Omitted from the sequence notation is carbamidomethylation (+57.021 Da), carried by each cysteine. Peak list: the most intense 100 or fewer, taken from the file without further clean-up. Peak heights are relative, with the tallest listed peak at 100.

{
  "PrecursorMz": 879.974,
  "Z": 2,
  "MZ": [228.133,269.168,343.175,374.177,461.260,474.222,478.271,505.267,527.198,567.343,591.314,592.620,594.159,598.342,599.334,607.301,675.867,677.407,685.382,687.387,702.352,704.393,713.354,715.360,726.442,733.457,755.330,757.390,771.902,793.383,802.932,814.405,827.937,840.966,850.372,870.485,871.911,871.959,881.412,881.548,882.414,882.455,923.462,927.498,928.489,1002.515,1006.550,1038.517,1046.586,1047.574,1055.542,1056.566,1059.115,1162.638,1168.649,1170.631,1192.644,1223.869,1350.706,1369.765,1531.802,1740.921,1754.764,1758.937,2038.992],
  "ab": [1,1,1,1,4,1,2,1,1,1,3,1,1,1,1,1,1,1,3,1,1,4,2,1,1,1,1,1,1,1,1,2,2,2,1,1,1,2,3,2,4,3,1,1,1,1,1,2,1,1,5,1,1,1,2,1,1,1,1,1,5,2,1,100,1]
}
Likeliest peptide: NLYK(+72.02)IQLTDHTNVK
Assignment confidence: 40%
Peak assignments: 228.133 b2, 591.314 b4, 675.867 y11-H2O 2+, 704.393 b5, 713.354 y6, 757.390 b12 2+, 814.405 y7, 1038.517 y9-NH3, 1046.586 b8, 1055.542 y9, 1531.802 y12, 1758.937 precursor

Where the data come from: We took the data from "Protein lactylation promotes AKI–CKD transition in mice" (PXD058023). Taxonomy: Mus musculus. Sample conditions: material: kidney. Protease for the digest: trypsin. The spectra were recorded on timsTOF Pro. Fragment peaks have been charge-reduced to 1+ wherever their charge could be determined.